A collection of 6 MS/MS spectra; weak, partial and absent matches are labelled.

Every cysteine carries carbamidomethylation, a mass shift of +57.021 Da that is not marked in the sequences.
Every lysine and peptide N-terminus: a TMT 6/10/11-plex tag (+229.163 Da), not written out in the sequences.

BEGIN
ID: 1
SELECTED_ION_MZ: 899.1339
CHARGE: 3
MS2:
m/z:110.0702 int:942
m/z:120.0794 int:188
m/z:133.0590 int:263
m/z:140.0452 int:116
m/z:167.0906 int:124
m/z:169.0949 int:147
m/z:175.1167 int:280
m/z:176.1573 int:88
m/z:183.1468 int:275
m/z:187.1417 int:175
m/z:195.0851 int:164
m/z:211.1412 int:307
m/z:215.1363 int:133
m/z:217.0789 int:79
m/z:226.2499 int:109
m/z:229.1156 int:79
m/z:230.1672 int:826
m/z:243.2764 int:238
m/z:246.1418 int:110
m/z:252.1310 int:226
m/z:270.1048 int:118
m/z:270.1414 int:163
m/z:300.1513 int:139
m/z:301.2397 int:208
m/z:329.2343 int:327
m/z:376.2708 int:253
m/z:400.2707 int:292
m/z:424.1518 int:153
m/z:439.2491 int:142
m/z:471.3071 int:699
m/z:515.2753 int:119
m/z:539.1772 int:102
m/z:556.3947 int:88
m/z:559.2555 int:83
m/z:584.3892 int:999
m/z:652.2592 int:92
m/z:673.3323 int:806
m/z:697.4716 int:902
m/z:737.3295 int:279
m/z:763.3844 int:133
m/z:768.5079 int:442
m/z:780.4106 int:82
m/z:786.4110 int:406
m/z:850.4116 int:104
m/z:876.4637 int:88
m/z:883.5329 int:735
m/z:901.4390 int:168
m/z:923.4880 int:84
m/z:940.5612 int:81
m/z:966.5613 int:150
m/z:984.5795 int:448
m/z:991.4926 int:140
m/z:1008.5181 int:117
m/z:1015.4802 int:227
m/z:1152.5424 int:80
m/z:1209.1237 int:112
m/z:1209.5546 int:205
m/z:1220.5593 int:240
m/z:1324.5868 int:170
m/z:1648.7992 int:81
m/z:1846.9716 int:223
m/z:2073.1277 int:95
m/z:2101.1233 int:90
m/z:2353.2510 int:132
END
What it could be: {"VAAILADTPLIDGHNDIPW(+3.99)QM(+15.99)R": "65%", "VAAILADTPLIDGHNDIP(+15.99)W(+3.99)QMR": "20%"}
The fragments leave the site open.
From protein: Dipeptidase (NEMVEDRAFT_v1g171453, A7SK00)
Ion assignments, taking the likeliest candidate:
175.1167	y1+
737.3295	y5+
850.4116	y6+
329.2343	b1+
400.2707	b2+
471.3071	b3+
584.3892	b4+
697.4716	b5+
768.5079	b6+
883.5329	b7+
984.5795	b8+
923.4880	b16++
673.3323	y5-CH4SO+
786.4110	y6-CH4SO+
901.4390	y7-CH4SO+
1015.4802	y8-CH4SO+
1152.5424	y9-CH4SO+
1209.5546	y10-CH4SO+
1324.5868	y11-CH4SO+
966.5613	b8-H2O+
301.2397	a1+
556.3947	a4+
167.0906	internal GH-CO
183.1468	internal PL-CO
195.0851	internal GH
211.1412	internal PL
217.0789	internal DT
229.1156	internal ID
300.1513	internal LAD
424.1518	internal DGHN
439.2491	internal PLID
110.0702	H immonium
230.1672	whole tag

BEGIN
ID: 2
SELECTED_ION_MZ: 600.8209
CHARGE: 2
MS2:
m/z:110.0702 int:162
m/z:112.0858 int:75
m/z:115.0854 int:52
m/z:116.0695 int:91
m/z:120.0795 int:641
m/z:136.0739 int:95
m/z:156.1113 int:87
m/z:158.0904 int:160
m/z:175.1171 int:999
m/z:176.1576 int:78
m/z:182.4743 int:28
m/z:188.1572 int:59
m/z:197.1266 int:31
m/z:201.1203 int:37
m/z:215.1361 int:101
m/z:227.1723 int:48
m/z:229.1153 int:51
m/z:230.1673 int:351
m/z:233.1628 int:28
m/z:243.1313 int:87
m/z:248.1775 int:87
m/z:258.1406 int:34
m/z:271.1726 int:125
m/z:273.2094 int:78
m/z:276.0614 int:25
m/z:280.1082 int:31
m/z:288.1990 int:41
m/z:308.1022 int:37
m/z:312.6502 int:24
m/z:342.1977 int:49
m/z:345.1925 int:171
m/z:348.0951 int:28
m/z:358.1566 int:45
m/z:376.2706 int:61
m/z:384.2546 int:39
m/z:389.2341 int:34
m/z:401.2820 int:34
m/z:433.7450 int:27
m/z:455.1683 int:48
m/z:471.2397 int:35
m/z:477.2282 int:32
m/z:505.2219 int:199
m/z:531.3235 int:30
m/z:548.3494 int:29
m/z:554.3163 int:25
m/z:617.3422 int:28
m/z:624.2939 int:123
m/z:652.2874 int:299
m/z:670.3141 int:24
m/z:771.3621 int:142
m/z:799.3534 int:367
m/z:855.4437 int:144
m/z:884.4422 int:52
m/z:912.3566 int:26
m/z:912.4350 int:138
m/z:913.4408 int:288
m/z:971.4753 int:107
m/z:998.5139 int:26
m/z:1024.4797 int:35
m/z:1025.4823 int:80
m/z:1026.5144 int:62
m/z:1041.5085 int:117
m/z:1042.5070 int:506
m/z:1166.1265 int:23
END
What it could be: {"DCFFLLR isolated at M+1": "99%"}
Elemental formula: C53[13C]4H87N12[15N]O13S | Theoretical neutral mass: 1198.6372 Da | Backbone bonds with an ion: 6 of 6 | From protein: Dolichyl-diphosphooligosaccharide--protein glycosyltransferase subunit 2 (NEMVEDRAFT_v1g245416, A7SI16)
Ion assignments:
175.1171	y1+
288.1990	y2+
401.2820	y3+
548.3494	y4+
855.4437	y6+
345.1925	b1+
505.2219	b2+
652.2874	b3+
799.3534	b4+
912.4350	b5+
158.0904	y1-NH3+
271.1726	y2-NH3+
384.2546	y3-NH3+
531.3235	y4-NH3+
477.2282	a2+
624.2939	a3+
771.3621	a4+
884.4422	a5+
227.1723	internal LL
280.1082	internal CF-CO
308.1022	internal CF
455.1683	internal CFF
112.0858	R-NH3 immonium
120.0795	F immonium
230.1673	whole tag
913.4408	b5+ M+1

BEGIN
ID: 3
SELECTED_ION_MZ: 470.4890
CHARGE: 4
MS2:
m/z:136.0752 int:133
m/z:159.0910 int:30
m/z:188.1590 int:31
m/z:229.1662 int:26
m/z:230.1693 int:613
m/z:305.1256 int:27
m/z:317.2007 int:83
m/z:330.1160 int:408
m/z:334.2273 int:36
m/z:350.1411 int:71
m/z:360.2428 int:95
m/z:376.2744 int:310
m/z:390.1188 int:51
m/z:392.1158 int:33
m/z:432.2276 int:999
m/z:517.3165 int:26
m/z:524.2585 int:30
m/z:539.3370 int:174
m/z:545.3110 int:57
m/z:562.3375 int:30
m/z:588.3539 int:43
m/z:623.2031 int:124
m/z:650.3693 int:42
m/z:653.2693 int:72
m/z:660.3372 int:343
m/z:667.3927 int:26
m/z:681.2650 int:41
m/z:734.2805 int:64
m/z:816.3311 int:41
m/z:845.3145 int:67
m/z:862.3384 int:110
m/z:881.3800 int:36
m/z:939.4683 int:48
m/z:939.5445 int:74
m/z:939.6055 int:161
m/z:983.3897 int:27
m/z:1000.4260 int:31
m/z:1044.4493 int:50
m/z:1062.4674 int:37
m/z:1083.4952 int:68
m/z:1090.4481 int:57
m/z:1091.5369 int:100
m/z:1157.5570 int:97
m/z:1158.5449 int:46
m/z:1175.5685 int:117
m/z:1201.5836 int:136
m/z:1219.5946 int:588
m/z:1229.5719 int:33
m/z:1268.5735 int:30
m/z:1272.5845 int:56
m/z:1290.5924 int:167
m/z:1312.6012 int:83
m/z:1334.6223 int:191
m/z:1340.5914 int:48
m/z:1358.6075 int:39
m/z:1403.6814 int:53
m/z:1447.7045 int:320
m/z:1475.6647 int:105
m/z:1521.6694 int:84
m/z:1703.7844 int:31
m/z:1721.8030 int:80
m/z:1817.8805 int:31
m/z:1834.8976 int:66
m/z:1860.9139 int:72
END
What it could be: not identified

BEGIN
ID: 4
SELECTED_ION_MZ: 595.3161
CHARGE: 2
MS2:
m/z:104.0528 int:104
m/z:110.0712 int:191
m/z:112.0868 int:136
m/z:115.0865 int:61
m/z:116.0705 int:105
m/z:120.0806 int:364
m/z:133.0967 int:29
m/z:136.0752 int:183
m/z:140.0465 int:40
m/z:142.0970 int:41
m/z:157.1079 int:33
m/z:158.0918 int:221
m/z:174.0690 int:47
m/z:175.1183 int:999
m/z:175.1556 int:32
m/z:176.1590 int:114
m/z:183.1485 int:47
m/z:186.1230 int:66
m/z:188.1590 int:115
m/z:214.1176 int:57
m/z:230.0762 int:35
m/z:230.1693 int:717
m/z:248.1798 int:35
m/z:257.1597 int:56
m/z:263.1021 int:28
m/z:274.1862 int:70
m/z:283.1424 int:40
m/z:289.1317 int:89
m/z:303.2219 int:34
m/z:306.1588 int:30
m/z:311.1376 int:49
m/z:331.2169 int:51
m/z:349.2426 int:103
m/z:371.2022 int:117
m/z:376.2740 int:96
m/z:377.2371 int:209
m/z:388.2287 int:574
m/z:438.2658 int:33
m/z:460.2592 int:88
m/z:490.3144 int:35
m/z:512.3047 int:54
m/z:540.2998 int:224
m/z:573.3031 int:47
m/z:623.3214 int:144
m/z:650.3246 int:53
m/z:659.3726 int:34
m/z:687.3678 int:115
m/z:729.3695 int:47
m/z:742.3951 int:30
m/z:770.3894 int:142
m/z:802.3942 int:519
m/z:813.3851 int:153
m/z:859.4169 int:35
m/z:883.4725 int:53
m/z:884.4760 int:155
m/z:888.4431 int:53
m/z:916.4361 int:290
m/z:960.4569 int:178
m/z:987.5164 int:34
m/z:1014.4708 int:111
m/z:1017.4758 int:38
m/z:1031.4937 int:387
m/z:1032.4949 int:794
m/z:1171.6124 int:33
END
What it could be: {"TEYFLMR isolated at M+1": "99%"}
Elemental formula: C52[13C]4H86N11[15N]O14S | Theoretical neutral mass: 1187.6212 Da | Backbone bonds with an ion: 6 of 6 | From protein: Sestrin (NEMVEDRAFT_v1g188161, A7SCG7)
Ion assignments:
175.1183	y1+
306.1588	y2+
729.3695	y5+
331.2169	b1+
460.2592	b2+
623.3214	b3+
770.3894	b4+
883.4725	b5+
157.1079	y1-H2O+
158.0918	y1-NH3+
289.1317	y2-NH3+
303.2219	a1+
742.3951	a4+
104.0528	M immonium
112.0868	R-NH3 immonium
120.0806	F immonium
136.0752	Y immonium
230.1693	whole tag
884.4760	b5+ M+1

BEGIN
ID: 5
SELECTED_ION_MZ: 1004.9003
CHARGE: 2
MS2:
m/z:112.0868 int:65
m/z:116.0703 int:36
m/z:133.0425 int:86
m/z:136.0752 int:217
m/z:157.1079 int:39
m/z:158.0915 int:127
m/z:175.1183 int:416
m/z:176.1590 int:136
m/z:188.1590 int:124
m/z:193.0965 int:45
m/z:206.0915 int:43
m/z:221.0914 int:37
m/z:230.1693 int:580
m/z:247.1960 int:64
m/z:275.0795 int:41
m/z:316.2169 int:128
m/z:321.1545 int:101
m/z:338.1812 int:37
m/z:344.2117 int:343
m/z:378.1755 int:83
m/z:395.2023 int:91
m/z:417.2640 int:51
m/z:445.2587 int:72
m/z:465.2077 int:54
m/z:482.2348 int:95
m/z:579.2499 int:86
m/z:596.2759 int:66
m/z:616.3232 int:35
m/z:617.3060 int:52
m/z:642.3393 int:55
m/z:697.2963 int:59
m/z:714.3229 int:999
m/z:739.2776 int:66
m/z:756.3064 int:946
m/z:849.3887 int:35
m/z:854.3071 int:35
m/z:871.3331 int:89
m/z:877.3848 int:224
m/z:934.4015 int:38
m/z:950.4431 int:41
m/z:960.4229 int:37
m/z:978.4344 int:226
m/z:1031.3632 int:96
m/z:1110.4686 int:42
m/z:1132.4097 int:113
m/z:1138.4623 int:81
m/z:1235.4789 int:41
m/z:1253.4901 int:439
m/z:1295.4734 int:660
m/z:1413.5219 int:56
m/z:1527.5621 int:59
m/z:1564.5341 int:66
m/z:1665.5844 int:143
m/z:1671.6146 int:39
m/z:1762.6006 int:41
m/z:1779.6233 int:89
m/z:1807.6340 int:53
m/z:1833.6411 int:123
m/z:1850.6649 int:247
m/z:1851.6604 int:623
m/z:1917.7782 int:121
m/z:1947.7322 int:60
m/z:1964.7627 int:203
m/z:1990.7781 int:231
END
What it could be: {"NTN(-17.03)GDYTCDCNSGYR": "50%"}
Ion assignments:
175.1183	y1+
338.1812	y2+
395.2023	y3+
482.2348	y4+
596.2759	y5+
756.3064	y6+
871.3331	y7+
1031.3632	y8+
1132.4097	y9+
1295.4734	y10+
1564.5341	y13+
1665.5844	y14+
344.2117	b1+
445.2587	b2+
714.3229	b5+
877.3848	b6+
978.4344	b7+
1138.4623	b8+
1253.4901	b9+
1413.5219	b10+
1527.5621	b11+
1671.6146	b13+
157.1079	y1-H2O+
158.0915	y1-NH3+
321.1545	y2-NH3+
378.1755	y3-NH3+
465.2077	y4-NH3+
579.2499	y5-NH3+
739.2776	y6-NH3+
854.3071	y7-NH3+
697.2963	b5-NH3+
960.4229	b7-H2O+
1235.4789	b9-H2O+
316.2169	a1+
417.2640	a2+
849.3887	a6+
950.4431	a7+
1110.4686	a8+
193.0965	internal GY-CO
221.0914	internal GY
275.0795	internal CN
112.0868	R-NH3 immonium
133.0425	C(cam) immonium
136.0752	Y immonium
230.1693	whole tag

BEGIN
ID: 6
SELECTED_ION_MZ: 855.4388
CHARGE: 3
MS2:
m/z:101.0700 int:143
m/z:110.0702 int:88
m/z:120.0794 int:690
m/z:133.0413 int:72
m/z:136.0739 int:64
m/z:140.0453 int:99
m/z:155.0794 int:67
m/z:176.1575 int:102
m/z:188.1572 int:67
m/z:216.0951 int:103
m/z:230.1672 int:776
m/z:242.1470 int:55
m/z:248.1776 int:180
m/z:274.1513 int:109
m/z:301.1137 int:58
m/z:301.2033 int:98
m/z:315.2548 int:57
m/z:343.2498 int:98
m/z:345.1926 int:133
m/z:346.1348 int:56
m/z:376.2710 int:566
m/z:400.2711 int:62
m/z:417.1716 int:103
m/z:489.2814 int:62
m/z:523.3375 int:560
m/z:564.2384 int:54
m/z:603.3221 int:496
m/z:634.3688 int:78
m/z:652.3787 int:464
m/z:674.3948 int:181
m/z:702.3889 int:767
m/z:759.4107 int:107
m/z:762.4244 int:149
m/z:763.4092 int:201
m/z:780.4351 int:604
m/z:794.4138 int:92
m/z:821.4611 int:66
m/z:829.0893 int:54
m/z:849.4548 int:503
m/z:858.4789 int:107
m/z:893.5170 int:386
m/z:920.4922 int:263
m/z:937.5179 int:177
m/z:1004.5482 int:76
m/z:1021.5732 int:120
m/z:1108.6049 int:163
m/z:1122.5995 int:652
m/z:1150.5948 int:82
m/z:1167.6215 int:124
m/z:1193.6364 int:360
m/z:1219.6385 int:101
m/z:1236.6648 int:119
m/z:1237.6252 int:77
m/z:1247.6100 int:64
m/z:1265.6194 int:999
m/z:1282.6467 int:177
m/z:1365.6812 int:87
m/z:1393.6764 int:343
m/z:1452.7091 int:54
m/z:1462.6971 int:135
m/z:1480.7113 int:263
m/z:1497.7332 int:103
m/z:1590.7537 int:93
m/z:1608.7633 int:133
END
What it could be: {"ATSNVFAMFDQTQIQEFK isolated at M+1": "75%", "ATSNVFAMFDQ(+0.98)TQIQEFK": "20%"}
Deamidation and a 13C precursor both add about 1 Da.
Ion assignments, taking the likeliest candidate:
376.2710	y1+
523.3375	y2+
652.3787	y3+
780.4351	y4+
893.5170	y5+
1021.5732	y6+
301.2033	b1+
489.2814	b3+
603.3221	b4+
702.3889	b5+
849.4548	b6+
920.4922	b7+
634.3688	y3-H2O+
762.4244	y4-H2O+
763.4092	y4-NH3+
1004.5482	y6-NH3+
674.3948	a5+
821.4611	a6+
242.1470	internal QI
101.0700	Q immonium
120.0794	F immonium
230.1672	whole tag

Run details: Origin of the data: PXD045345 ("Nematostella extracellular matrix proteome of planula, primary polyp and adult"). Sampled organism(s): Nematostella vectensis. Protease: trypsin. The peptides were measured on Q Exactive.